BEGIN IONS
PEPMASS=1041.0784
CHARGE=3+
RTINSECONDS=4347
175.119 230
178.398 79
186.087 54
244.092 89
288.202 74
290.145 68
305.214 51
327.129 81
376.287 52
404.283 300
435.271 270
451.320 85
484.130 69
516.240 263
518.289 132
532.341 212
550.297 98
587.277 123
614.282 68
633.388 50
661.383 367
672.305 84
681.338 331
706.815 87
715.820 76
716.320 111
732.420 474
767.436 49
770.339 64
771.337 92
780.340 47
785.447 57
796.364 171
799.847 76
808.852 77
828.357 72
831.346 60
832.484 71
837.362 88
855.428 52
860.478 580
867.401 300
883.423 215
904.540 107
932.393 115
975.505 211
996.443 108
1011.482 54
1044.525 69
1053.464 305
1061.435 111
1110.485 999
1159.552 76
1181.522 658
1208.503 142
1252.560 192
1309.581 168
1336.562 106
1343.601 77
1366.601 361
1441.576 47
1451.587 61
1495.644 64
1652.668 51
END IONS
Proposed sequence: [TMTpro]-VQEAQDS[Phospho]DS[Phospho]DSEGGAAGGEADMDFLR
Estimated probability: 0.75
Not ruled out: [TMTpro]-VQEAQDS[Phospho]DSDS[Phospho]EGGAAGGEADMDFLR 0.20
Protein: NAD-dependent protein deacetylase sirtuin-2 (SIRT2, Q8IXJ6)
Position in protein: 17-42
Observed mass: 3120.213 Da
Ion assignments for the first candidate: y1 (175.119) | y2 (288.202) | y3 (435.271) | y4 (550.297) | y5 (681.338) | y6 (796.364) | y7 (867.401) | y8 (996.443) | y9 (1053.464) | y10 (1110.485) | y11 (1181.522) | y12 (1252.560) | y13 (1309.581) | y14 (1366.601) | y15 (1495.644) | b1 (404.283) | b2 (532.341) | b3 (661.383) | b4 (732.420) | b5 (860.478) | b6 (975.505) | b7-H3PO4 (1044.525) | b8-H3PO4 (1159.552) | b10-H3PO4 (1441.576) | a1 (376.287) | a3 (633.388) | a5 (832.484) | int(GGA) (186.087) | int(QD) (244.092) | tag ion (305.214)

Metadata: The sample comes from Homo sapiens. Experimental condition: extract: phosphopeptide enrichment (Fe-NTA). Protease: trypsin. Data were collected with HCD fragmentation on Orbitrap Fusion Lumos.